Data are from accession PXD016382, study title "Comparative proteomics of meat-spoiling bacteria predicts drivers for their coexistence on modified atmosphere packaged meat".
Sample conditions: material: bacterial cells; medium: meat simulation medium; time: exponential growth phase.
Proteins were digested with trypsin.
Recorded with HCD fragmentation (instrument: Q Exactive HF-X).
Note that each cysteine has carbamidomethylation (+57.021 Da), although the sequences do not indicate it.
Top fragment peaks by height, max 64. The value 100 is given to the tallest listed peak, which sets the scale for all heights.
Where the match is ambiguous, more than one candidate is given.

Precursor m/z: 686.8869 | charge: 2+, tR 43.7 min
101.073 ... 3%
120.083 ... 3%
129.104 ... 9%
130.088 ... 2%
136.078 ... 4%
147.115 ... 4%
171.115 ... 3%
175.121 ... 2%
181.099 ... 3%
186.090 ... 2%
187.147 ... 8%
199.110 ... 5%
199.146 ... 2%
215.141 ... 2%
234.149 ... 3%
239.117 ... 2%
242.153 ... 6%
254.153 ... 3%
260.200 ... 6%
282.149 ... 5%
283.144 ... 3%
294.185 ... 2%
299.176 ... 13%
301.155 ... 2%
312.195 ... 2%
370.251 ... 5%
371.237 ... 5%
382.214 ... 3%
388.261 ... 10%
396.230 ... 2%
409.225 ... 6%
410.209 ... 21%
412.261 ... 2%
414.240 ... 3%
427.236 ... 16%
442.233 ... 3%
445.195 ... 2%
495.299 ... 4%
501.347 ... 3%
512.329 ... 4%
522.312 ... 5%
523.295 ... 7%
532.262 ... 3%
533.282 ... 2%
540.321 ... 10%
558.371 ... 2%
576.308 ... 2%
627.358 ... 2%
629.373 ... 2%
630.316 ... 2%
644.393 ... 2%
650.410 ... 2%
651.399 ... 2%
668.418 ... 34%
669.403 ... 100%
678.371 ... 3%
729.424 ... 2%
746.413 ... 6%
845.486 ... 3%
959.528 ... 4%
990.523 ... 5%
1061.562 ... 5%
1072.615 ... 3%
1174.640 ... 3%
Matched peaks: 129.104: y(1)-H2O; 130.088: y(1)-NH3; 147.115: y(1); 171.115: a(2); 181.099: b(2)-H2O; 199.110: b(2); 294.185: b(3)-H2O; 312.195: b(3); 678.371: prec-NH3++; 990.523: y(10); 1061.562: y(11); 1174.640: y(12)
Match: PTIAGATVEGTVEK
Reliability: likely
Runners-up: none close